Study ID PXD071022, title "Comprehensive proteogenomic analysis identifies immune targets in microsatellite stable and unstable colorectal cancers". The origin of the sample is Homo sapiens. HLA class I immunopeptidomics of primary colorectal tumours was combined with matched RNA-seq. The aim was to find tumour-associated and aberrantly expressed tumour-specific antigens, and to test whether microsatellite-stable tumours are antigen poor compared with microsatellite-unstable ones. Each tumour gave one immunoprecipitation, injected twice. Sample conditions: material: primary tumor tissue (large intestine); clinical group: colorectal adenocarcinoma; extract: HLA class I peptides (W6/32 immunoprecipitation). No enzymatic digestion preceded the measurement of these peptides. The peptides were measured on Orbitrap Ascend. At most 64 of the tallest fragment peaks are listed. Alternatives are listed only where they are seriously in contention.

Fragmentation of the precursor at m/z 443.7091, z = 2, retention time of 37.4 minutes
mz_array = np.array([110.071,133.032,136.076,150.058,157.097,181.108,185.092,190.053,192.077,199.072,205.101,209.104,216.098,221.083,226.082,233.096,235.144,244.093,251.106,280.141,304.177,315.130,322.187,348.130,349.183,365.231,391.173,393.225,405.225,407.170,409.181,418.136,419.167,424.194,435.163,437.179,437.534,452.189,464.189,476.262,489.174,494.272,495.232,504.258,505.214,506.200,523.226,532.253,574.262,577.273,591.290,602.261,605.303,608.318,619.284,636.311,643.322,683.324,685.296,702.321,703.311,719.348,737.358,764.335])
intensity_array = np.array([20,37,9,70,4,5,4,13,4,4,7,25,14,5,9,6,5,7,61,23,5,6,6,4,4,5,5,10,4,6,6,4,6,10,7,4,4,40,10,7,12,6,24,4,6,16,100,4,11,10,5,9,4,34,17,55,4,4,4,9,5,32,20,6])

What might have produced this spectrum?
{"NEAHAITM": 0.99}

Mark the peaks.
150.06 = y1, 251.11 = y2, 643.32 = y6, 244.09 = b2, 315.13 = b3, 452.19 = b4, 523.23 = b5, 636.31 = b6, 737.36 = b7, 233.10 = y2-18, 226.08 = b2-18, 435.16 = b4-17, 505.21 = b5-18, 506.20 = b5-17, 619.28 = b6-17, 719.35 = b7-18, 216.10 = a2, 424.19 = a4, 495.23 = a5, 608.32 = a6, 181.11 = int(AH-28), 209.10 = int(AH), 280.14 = int(AHA), 322.19 = int(HAI), 393.23 = int(AHAI), 409.18 = int(EAHA), 110.07 = Imm-H

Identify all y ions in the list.
y1, y2 and y6.

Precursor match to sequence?
The calculated m/z comes out at 443.7080, for an error of +2.5 ppm.

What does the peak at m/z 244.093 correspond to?
Assignment for m/z 244.093: b2, i.e. the first 2 residues (NE), charge 1+.

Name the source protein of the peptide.
ATP-dependent DNA helicase Q1 (RECQL, P46063), residues 581 to 588.